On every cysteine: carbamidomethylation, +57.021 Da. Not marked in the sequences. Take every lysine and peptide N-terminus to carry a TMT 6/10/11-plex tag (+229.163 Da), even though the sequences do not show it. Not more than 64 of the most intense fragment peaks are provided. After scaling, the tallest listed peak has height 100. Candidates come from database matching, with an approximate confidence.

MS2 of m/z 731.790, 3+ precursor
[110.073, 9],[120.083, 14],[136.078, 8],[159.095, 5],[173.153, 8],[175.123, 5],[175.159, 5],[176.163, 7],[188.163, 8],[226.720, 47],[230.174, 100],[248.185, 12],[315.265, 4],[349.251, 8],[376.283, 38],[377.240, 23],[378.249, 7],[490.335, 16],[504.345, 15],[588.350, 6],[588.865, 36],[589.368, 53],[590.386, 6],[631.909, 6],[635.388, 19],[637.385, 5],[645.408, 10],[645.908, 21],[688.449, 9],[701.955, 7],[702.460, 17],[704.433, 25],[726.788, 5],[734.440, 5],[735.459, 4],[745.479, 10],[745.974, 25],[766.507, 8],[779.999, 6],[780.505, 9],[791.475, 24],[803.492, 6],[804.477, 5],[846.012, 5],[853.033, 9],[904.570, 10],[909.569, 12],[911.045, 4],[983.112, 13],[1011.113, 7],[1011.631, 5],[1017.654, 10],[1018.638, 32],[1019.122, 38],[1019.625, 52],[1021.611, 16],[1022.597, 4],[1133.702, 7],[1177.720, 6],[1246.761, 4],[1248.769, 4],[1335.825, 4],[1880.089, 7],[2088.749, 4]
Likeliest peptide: FIVDKDLLGVMQK, very high, 99%
PTMs: only the fixed ones
Calculated mass: 2192.3211 Da
Share of listed intensity explained: 48%
Backbone bonds with an ion: 9 of 12
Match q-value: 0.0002
Taxon: Arabidopsis thaliana
Observed mass: 2192.348 Da
Ion assignments: y1 +K at 376.283 | y2 +Q at 504.345 | y3 +M at 635.388 | y5 +GV at 791.475 | y6 +L at 904.570 | y7 +L at 1017.654 | y9^2+ +KD at 745.479 | b1 +F at 377.240 | b2 +I at 490.335 | b4 +VD at 704.433 | b6^2+ +KD at 588.865 | b7^2+ +L at 645.408 | b8^2+ +L at 701.955 | b10^2+ +GV at 779.999 | a1 at 349.251 | imm(F) at 120.083 | cleaved tag at 230.174 | b1 iso1 at 378.249 | b6^2+ iso1 at 589.368 | b10^2+ iso1 at 780.505

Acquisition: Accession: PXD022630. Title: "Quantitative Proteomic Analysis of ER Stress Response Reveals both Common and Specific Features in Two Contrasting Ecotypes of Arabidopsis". The sample comes from Arabidopsis thaliana. Digestion: trypsin. Fragment spectra were generated by HCD and measured on Q Exactive.